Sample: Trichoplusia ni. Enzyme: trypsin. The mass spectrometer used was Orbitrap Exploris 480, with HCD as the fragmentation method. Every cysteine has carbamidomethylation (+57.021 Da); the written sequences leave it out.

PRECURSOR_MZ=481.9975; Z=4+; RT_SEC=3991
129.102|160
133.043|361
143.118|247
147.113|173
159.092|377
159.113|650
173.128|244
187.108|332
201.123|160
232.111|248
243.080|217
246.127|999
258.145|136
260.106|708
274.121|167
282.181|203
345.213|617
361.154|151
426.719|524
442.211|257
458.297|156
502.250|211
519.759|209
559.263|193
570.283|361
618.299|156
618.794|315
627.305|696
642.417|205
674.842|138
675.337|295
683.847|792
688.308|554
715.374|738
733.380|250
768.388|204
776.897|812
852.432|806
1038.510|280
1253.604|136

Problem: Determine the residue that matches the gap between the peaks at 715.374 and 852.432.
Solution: With a residue mass of 137.059, histidine (H) matches the gap of 137.058.

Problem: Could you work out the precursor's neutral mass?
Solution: A neutral mass of 1923.961 Da follows from (m/z − 1.00728) × 4.

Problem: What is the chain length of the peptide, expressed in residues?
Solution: It has 16 residues.

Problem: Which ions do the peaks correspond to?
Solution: 129.10 -> y1-H2O, 133.04 -> immonium C(cam), 147.11 -> y1, 159.09 -> immonium W, 159.11 -> internal-SV-CO, 173.13 -> internal-LS-CO, 187.11 -> internal-SV, 201.12 -> internal-LS, 232.11 -> a2, 246.13 -> internal-CL-CO, 258.15 -> y2-H2O, 260.11 -> b2, 274.12 -> internal-CL, 361.15 -> internal-CLS, 426.72 -> y7++, 442.21 -> b4-H2O, 502.25 -> y4, 519.76 -> y8++, 570.28 -> y9++, 618.30 -> y10-H2O++, 618.79 -> y10-NH3++, 627.31 -> y10++, 674.84 -> y11-H2O++, 675.34 -> y11-NH3++, 683.85 -> y11++, 715.37 -> y6, 733.38 -> y12++, 768.39 -> y13-NH3++, 776.90 -> y13++, 852.43 -> y7, 1038.51 -> y8, 1253.60 -> y10

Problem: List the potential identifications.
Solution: VCLSVLNTWHGRPEEK
Confidence in the match: secure

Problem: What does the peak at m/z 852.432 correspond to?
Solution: The ion observed at m/z 852.432 is y7. It represents the last 7 residues (HGRPEEK), charge 1+.

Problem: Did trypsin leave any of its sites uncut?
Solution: None present.